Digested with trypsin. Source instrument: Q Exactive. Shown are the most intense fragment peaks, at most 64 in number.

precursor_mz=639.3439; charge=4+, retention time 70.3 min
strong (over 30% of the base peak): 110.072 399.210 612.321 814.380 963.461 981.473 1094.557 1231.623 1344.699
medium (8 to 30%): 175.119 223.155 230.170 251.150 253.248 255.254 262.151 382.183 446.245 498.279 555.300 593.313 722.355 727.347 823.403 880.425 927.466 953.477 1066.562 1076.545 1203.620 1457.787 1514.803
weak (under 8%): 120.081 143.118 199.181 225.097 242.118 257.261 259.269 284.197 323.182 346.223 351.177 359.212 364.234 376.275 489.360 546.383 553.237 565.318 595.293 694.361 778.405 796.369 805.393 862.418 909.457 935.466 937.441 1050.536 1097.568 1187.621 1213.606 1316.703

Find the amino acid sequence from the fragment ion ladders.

The 4+ precursor at m/z 639.3439 corresponds to a neutral mass of 2553.346 Da.

In the y series, reading runs from the C-terminus and begins at water plus a proton (19.018):
y1 175.119: +156.101 = R
y2 262.151: +87.032 = S
y3 399.210: +137.059 = H
y4 498.279: +99.069 = V
y5 555.300: +57.021 = G
y6 612.321: +57.021 = G
y7 727.347: +115.026 = D
y8 814.380: +87.033 = S
y9 927.466: +113.086 = L/I
y11 1097.568: +170.102 = a gap that may be A + V, or G + L/I (this step gives no order)
Remainder from the last y ion to MH+: 1456.79 = residues not identified by this step

The b series goes from the N-terminus, and its starting value is a proton (1.007):
b1 359.212: +358.205 = E with the terminal +229.16
b2 446.245: +87.033 = S
b3 593.313: +147.068 = F
b4 722.355: +129.042 = E
b5 823.403: +101.048 = T
b6 880.425: +57.022 = G
b7 981.473: +101.048 = T
b8 1094.557: +113.084 = L/I
b9 1231.623: +137.066 = H
b10 1344.699: +113.076 = L/I
b11 1457.787: +113.088 = L/I
b12 1514.803: +57.016 = G

The complement of y 927.466 lies 113.09 from b 1514.803: L/I

It matches (tmt)-ESFETGTLHLIGLLSDGGVHSR, which is 2553.339 Da by calculation. These steps cannot tell L from I.

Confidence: 0.99
Peak labels:
110.072: imm(H)
120.081: imm(F)
175.119: y1
223.155: internal LH-CO
225.097: internal HS
230.170: cleaved tag
251.150: internal LH
262.151: y2
284.197: internal LIG
351.177: internal GGVH
359.212: b1
364.234: internal LHL
382.183: y3-NH3
399.210: y3
446.245: b2
498.279: y4
555.300: y5
565.318: a3
593.313: b3
595.293: y6-NH3
612.321: y6
694.361: a4
722.355: b4
727.347: y7
796.369: y8-H2O
805.393: b5-H2O
814.380: y8
823.403: b5
862.418: b6-H2O
880.425: b6
909.457: y9-H2O
927.466: y9
953.477: a7
963.461: b7-H2O
981.473: b7
1066.562: a8
1076.545: b8-H2O
1094.557: b8
1097.568: y11
1203.620: a9
1213.606: b9-H2O
1231.623: b9
1316.703: a10
1344.699: b10
1457.787: b11
1514.803: b12